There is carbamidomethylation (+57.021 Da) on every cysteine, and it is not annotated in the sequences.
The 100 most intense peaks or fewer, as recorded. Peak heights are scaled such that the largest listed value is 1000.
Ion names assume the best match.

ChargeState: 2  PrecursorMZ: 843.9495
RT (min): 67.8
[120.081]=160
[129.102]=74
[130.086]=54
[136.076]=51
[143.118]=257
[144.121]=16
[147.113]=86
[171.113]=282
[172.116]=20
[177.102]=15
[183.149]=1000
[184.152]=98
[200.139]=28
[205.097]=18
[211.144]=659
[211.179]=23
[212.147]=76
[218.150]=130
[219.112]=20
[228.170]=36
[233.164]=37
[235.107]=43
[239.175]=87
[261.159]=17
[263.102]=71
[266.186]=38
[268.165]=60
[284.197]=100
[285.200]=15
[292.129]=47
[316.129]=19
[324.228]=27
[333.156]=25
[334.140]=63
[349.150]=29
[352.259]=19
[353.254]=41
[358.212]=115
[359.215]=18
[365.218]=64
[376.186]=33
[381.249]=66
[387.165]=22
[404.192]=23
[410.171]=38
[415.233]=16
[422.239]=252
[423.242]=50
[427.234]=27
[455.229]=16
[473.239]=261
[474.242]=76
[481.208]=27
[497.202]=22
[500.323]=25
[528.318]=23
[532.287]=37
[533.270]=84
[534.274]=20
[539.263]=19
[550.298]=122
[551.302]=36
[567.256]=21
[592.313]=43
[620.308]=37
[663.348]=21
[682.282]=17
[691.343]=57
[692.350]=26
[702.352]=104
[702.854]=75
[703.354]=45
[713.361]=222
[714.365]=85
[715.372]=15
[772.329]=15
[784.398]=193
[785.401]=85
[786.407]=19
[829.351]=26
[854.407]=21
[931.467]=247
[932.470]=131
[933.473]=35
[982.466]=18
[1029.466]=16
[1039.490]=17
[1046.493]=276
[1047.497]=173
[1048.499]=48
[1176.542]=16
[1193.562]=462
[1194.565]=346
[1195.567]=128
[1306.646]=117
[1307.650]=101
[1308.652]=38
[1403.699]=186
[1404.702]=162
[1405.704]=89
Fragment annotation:
y1 +K	147.113
y2 +A	218.150
y3 +F	365.218
y4 +G	422.239
y5 +Q	550.298
y6 +Y	713.361
y7 +A	784.398
y8 +F	931.467
y9 +D	1046.493
y10 +F	1193.562
y11 +L	1306.646
y12 +P	1403.699
y12++	702.352
b2 +GL	171.113
b3 +L	284.197
b4 +P	381.249
y1-H2O	129.102
y1-NH3	130.086
y2-H2O	200.139
y5-NH3	533.270
y9-NH3	1029.466
y10-NH3	1176.542
b3-H2O	266.186
a2	143.118
a4	353.254
internal-GF-CO	177.102
internal-LP-CO	183.149
internal-GF	205.097
internal-LP	211.144
internal-FA	219.112
internal-LF-CO	233.164
internal-AY	235.107
internal-LF	261.159
internal-FD	263.102
internal-YQ	292.129
internal-LLP	324.228
internal-QGF	333.156
internal-DFA	334.140
internal-YQG	349.150
internal-PLF	358.212
internal-LFD	376.186
internal-QGFA	404.192
internal-FDF	410.171
internal-PLFD	473.239
internal-FDFA	481.208
internal-DFAY	497.202
internal-PLFDF	620.308
internal-PLFDFA	691.343
immonium F	120.081
immonium Y	136.076
a2 isotope	144.121
b2 isotope	172.116
internal-LP-CO isotope	184.152
internal-LP isotope	212.147
b3 isotope	285.200
internal-PLF isotope	359.215
y4 isotope	423.242
internal-PLFD isotope	474.242
y5-NH3 isotope	534.274
y5 isotope	551.302
internal-PLFDFA isotope	692.350
y12++ isotope	702.854
y12++ 2nd isotope	703.354
y6 isotope	714.365
y6 2nd isotope	715.372
y7 isotope	785.401
y7 2nd isotope	786.407
y8 isotope	932.470
y8 2nd isotope	933.473
y9 isotope	1047.497
y9 2nd isotope	1048.499
y10 isotope	1194.565
y10 2nd isotope	1195.567
y11 isotope	1307.650
y11 2nd isotope	1308.652
y12 isotope	1404.702
y12 2nd isotope	1405.704
Possible sequences: {"GLLPLFDFAYQGFAK": "99%"}
Mods: none; Theoretical neutral mass: 1685.8817 Da; Precursor mass error: +1.6 ppm; Share of listed intensity explained: 93%; Bond coverage: 13 of 14; Protein match: Aminotransferase (aspC, B6EMI6); Taxon: Aliivibrio salmonicida

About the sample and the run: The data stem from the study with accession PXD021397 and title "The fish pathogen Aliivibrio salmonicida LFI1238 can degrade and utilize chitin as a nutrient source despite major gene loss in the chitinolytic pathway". Sample: Aliivibrio salmonicida LFI1238. Sample conditions: strain: LFI1238; medium: minimal medium with 1% beta-chitin as sole carbon source; time: mid-exponential phase. Peptides were generated by digestion with trypsin. Fragment spectra were generated by HCD and measured on Q Exactive.